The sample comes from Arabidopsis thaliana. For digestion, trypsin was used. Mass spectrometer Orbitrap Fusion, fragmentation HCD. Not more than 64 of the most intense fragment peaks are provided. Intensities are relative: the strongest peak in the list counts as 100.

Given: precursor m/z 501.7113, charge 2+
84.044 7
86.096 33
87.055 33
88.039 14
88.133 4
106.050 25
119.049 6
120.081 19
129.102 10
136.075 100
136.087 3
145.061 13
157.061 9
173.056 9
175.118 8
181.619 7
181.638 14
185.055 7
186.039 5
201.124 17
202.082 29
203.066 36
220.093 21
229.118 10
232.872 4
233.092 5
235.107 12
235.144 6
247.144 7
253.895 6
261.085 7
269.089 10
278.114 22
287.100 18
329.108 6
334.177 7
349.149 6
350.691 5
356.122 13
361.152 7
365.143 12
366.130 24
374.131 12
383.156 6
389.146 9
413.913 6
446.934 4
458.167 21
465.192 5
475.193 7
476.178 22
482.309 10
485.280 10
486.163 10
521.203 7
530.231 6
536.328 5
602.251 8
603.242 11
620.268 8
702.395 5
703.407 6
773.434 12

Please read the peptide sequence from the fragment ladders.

Neutral precursor mass: 1001.408 Da, from m/z 501.7113 at charge 2+.

In the y series, reading runs from the C-terminus and begins at water plus a proton (19.018):
y1 106.050: +87.032 = S
y2 220.093: +114.043 = N
y3 383.156: +163.063 = Y
The whole peptide (MH+) lies 619.26 above the last y ion, matching residues not identified by this step

b-ion series, N-terminus onward, starting at 1.007 (a proton):
b2 173.056: +172.049 = a gap that fits D + G (order open)
b3 287.100: +114.044 = N
b4 374.131: +87.031 = S
b5 521.203: +147.072 = F
b6 620.268: +99.065 = V
MH+ minus water minus the last b ion: 364.14 = residues not identified by this step

Result: <172.049>NSFVYNS, incomplete where a mass is shown.

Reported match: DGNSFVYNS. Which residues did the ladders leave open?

The gap of 172.049 is DG, calculated 172.048.
Whole peptide: calculated 1001.409 Da, measured 1001.408.

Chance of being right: 99%
Ions assigned:
87.055: Imm-N
88.039: a1
106.050: y1
120.081: Imm-F
136.075: Imm-Y
145.061: a2
173.056: b2
202.082: y2-H2O
203.066: y2-NH3
220.093: y2
235.107: internal SF
247.144: internal FV
269.089: b3-H2O
278.114: internal YN
287.100: b3
334.177: internal SFV
349.149: internal NSF
356.122: b4-H2O
365.143: y3-H2O
366.130: y3-NH3
374.131: b4
383.156: y3
521.203: b5
603.242: b6-NH3
620.268: b6